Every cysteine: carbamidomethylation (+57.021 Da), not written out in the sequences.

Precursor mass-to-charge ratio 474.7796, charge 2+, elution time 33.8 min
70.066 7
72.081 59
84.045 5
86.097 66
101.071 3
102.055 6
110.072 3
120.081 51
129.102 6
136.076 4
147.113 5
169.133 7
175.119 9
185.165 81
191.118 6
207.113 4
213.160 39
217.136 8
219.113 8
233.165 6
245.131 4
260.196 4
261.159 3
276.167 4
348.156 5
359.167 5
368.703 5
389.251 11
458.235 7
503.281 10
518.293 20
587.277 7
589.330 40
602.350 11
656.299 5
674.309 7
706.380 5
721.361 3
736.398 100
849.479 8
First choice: VLFAEITR, probability 90% / VLFAELTR, probability 5%
PTMs: none
Molecular formula: C44H73N11O12
Precursor mass error: +0.7 ppm
Bonds covered: 7 of 7
Order not shown by the fragments: none
Assigned peaks (first sequence):
m/z 72.081: Imm-V
m/z 84.045: Imm-E-H2O
m/z 86.097: Imm-L/I
m/z 102.055: Imm-E
m/z 120.081: Imm-F
m/z 175.119: y1
m/z 185.165: a2
m/z 191.118: internal-FA-CO
m/z 213.160: b2
m/z 219.113: internal-FA
m/z 233.165: internal-LF-CO
m/z 261.159: internal-LF
m/z 276.167: y2
m/z 348.156: internal-FAE
m/z 368.703: y6²⁺
m/z 389.251: y3
m/z 518.293: y4
m/z 589.330: y5
m/z 736.398: y6
m/z 849.479: y7

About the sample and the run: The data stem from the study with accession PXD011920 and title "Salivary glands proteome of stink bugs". The sample: material: salivary glands (mature females); extract: soluble protein, trypsin digest. Proteins were digested with trypsin. The experiment used Q Exactive Plus as its mass spectrometer.